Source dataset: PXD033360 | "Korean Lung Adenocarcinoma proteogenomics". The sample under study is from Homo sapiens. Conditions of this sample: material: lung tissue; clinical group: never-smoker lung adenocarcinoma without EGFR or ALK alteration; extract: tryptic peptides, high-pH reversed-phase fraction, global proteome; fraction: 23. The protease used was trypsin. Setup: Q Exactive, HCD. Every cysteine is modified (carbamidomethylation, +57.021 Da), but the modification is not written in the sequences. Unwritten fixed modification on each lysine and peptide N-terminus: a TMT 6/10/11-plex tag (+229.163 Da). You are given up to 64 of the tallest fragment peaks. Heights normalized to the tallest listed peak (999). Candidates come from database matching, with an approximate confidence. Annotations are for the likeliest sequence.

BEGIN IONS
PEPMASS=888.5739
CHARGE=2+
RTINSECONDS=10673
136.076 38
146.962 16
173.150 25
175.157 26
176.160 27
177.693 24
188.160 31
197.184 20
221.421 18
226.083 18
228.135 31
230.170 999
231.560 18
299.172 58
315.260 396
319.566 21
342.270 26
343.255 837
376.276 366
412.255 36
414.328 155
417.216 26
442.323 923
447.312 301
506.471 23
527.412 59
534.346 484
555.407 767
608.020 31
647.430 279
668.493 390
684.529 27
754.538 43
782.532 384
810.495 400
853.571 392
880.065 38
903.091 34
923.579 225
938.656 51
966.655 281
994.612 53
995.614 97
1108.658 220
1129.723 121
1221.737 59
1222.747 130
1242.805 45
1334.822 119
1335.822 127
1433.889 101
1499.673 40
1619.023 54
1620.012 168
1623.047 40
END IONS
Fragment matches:
ion	m/z
intact tag	230.170
b2	442.323
b1	343.255
b3	555.407
y3	534.346
y5	810.495
a1	315.260
b6	853.571
b4	668.493
b5	782.532
y1	376.276
y2	447.312
b7	966.655
y4	647.430
y6	923.579
y8	1108.658
a2	414.328
y10 isotope	1335.822
b8	1129.723
y10	1334.822
y11	1433.889
a3	527.412
y9	1221.737
internal-LNA	299.172
y7	994.612
a7	938.656
b9	1242.805
a5	754.538
prec-NH3++	880.065
immonium Y	136.076
internal-LLNA	412.255
internal-LN	228.135
Proposed sequence: LVLLNAIYLSAK
Posterior probability: 99%
Other possibilities: n/a
Molecular formula: C79[13C]8H148N16[15N]2O20 | Calculated mass: 1775.1326 Da | Precursor error: +0.3 ppm | Matched intensity: 90% | Backbone bonds with an ion: 11 of 11 | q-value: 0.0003 | Protein match: Plasma protease C1 inhibitor (SERPING1, P05155) | Position in protein: 287-298 | Species: Homo sapiens | Order not fixed by the main ion series: none